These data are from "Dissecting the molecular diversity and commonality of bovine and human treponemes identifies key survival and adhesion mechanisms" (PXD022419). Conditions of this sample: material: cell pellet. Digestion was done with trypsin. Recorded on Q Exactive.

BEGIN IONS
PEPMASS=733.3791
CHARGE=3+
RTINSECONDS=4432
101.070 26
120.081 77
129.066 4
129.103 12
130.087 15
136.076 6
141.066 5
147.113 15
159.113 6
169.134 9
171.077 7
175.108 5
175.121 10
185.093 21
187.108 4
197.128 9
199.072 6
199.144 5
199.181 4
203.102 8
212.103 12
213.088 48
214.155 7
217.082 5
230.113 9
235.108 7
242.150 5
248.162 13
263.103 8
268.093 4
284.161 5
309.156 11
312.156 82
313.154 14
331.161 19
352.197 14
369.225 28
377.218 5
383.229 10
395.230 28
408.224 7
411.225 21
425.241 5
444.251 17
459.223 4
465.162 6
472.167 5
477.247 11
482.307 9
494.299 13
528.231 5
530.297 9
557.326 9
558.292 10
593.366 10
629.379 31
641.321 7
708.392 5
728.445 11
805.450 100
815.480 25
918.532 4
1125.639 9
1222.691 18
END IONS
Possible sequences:
#1 TTQILSDFDTSAIPDVVFTK: almost certain
Modified residues: none
Monoisotopic mass: 2197.1154 Da
Precursor mass error: +0.0 ppm
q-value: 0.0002
Source protein: Uncharacterized protein TP-0789 domain-containing protein (HMPREF9195_02082, A0AA87NL71)
Residues: 233-252
Measured neutral mass: 2197.115 Da
Order not fixed by the main ion series: S6-A12
Fragment annotation: 101.070 Q immonium, 120.081 F immonium, 129.103 y1-H2O, 130.087 y1-NH3, 147.113 y1, 175.108 a2, 185.093 b2-H2O, 199.072 internal DT-H2O, 199.144 internal VV, 203.102 b2, 212.103 internal TQ-H2O, 213.088 internal PD, 214.155 internal QI-CO, 217.082 internal DT, 230.113 internal TQ, 235.108 internal DF-CO, 242.150 internal QI, 248.162 y2, 263.103 internal DF, 312.156 internal PDV, 313.154 b3-H2O, 331.161 b3, 377.218 y3-H2O, 395.230 y3, 411.225 internal PDVV, 425.241 internal IPDV, 444.251 b4, 465.162 internal SDFD, 494.299 y4, 530.297 y10-NH3++, 557.326 b5, 558.292 internal PDVVF, 593.366 y5, 708.392 y6, 805.450 y7, 918.532 y8
Another precursor seems to contribute: VSFPVDSELPPNVSVFIPPR, charge 3, m/z 732.73; its peaks: 175.121 y1, 187.108 b2, 369.225 y3, 482.307 y4, 629.379 y5, 728.445 y6, 815.480 y7, 1125.639 y10, 1222.691 y11